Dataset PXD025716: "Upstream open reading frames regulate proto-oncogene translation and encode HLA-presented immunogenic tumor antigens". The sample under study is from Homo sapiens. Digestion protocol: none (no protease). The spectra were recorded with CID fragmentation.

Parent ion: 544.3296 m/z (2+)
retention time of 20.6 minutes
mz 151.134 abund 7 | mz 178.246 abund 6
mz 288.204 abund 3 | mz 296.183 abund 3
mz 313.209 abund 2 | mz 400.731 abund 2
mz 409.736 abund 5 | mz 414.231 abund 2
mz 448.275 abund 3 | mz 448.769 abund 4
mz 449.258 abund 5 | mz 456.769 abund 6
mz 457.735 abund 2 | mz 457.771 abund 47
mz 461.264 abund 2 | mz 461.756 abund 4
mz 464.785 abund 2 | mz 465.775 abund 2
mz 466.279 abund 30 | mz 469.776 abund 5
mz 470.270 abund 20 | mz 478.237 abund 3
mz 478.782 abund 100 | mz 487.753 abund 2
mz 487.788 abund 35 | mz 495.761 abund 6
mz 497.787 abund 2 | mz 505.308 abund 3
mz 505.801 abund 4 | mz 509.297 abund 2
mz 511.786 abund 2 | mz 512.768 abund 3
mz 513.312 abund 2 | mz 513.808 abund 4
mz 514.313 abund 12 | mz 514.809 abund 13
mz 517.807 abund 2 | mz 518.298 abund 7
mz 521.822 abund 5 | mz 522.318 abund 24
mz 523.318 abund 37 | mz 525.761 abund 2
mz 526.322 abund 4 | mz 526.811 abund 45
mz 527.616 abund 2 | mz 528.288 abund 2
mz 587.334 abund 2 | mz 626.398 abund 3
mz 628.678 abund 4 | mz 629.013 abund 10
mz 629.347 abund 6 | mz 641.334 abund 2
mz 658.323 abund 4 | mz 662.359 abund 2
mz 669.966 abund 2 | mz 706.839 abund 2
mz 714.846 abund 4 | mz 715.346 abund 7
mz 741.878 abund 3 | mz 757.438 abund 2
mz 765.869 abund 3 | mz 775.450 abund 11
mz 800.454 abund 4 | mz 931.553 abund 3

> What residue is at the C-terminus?
Leucine or isoleucine (L/I).

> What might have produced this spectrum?
RRMTVVGRL
Reliability: probable, 95%

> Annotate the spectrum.
y2 = 288.204, b2-NH3 = 296.183, b2 = 313.209, b7++ = 400.731, y8++ = 466.279, b8-H2O++ = 469.776, b8-NH3++ = 470.270, b8++ = 478.782, y6-H2O = 626.398, y7-H2O = 757.438, y7 = 775.450, b7 = 800.454, y8 = 931.553